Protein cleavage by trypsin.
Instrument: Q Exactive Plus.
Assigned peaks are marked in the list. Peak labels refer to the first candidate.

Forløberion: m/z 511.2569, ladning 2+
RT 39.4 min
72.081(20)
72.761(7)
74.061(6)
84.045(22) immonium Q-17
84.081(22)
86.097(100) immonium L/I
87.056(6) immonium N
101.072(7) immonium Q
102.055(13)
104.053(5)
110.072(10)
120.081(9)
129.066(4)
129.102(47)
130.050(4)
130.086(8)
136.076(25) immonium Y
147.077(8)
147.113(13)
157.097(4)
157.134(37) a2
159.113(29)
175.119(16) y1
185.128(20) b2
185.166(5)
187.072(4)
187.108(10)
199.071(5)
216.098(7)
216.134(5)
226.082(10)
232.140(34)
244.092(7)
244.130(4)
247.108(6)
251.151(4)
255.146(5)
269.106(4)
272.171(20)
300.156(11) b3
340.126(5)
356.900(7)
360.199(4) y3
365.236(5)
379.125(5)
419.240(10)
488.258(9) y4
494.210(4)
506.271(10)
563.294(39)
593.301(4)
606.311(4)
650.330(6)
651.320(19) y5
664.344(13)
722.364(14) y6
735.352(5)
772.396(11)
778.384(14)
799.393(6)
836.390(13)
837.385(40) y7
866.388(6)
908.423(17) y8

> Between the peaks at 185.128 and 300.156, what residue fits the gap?
With a residue mass of 115.027, aspartate (D) matches the gap of 115.028.

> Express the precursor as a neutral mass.
Taking the proton mass 1.00728 off the m/z and then multiplying by 2 gives 1020.499 Da.

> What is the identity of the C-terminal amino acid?
Arginine (R)

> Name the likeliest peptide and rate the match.
  LADAYQNAR (confidence 99%)

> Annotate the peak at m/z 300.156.
You are looking at b3 at m/z 300.156, which corresponds to the first 3 residues (LAD), charge 1+.

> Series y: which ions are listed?
y1, y3, y4, y5, y6, y7 and y8.

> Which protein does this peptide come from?
S-adenosyl-L-methionine-dependent methyltransferases superfamily protein (At1g55450, F4I0B5), residues 8 to 16 (other genes whose proteins hold it: 2).

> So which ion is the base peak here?
The peak at m/z 86.097 is immonium L/I: the immonium ion of leucine or isoleucine.